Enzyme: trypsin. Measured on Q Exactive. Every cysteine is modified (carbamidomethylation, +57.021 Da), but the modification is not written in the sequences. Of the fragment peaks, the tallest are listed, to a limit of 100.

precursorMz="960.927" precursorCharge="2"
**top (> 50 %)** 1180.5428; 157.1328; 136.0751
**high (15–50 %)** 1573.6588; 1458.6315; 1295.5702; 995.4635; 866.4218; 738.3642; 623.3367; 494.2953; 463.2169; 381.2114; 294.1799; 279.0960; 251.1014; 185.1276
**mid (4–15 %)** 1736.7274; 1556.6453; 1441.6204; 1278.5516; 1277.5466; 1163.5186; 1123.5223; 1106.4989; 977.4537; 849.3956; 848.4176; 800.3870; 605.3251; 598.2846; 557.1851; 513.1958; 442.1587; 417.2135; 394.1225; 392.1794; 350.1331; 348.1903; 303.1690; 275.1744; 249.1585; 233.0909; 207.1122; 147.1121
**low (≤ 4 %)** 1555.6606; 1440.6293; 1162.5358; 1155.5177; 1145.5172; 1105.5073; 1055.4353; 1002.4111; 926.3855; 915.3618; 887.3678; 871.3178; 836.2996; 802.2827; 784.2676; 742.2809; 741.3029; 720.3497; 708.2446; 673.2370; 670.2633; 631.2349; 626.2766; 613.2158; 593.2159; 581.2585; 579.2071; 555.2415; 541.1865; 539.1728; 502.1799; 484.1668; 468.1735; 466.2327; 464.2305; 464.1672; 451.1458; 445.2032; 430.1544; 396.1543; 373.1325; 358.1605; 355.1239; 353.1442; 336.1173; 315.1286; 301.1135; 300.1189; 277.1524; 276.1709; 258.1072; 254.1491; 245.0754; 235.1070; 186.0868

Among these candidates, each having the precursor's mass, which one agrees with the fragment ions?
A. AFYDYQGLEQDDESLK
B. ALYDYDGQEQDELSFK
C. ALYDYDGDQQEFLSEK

B, sequence ALYDYDGQEQDELSFK. Matching b and y ions: 1 for A, 21 for B and 13 for C.

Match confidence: 99%
Assigned peaks: immonium Y = 136.0751, a2 = 157.1328, y10 = 1180.5428, y11 = 1295.5702, b2 = 185.1276, YD internal = 279.0960, y3 = 381.2114, y8 = 995.4635, y12 = 1458.6315, y13 = 1573.6588, b4 = 463.2169, y5 = 623.3367, y4 = 494.2953, YD-CO internal = 251.1014, y6 = 738.3642, y7 = 866.4218, y2 = 294.1799, y1 = 147.1121, YDYD internal = 557.1851, LYD internal = 392.1794, y14 = 1736.7274, y7-NH3 = 849.3956, y11-NH3 = 1278.5516, b3 = 348.1903, y9-NH3 = 1106.4989, y8-H2O = 977.4537, y9 = 1123.5223, y10-NH3 = 1163.5186, YDY internal = 442.1587, SF-CO internal = 207.1122, DYD internal = 394.1225, a5 = 598.2846, y13-NH3 = 1556.6453, y12-H2O iso1 = 1441.6204, y5-H2O = 605.3251, y7-H2O = 848.4176, DGQ internal = 301.1135, EQD internal = 373.1325, y13-H2O = 1555.6606, DE internal = 245.0754, y10-H2O = 1162.5358, b5 = 626.2766, y2-NH3 = 277.1524, SF internal = 235.1070, QE internal = 258.1072, GQ internal = 186.0868, y12-H2O = 1440.6293, YDG internal = 336.1173, b4-H2O = 445.2032, DEL internal = 358.1605, DYDG internal = 451.1458, DGQE internal = 430.1544, EQD-H2O internal = 355.1239, b6 = 741.3029, y2-H2O = 276.1709, y9-H2O = 1105.5073, LYDY internal = 555.2415, b9 = 1055.4353, GQE internal = 315.1286, y6-H2O = 720.3497, b8 = 926.3855